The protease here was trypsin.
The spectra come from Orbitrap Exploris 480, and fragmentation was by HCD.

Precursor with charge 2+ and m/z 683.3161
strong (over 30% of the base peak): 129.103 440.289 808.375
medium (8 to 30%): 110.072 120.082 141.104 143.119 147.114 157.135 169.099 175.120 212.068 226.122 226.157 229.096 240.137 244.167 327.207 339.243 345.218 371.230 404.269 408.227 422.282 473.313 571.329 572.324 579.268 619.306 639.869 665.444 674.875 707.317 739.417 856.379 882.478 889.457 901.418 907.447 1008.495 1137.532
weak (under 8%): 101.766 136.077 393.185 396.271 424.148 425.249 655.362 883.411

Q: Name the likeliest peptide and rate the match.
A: NNETVTQWDMK
Certainty: very strong

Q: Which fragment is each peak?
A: {"y1+": 147.114, "y3+": 393.185, "y4+": 579.268, "y5+": 707.317, "y6+": 808.375, "y7+": 907.447, "y8+": 1008.495, "y9+": 1137.532, "b2+": 229.096, "y1-H2O+": 129.103, "b2-NH3+": 212.068}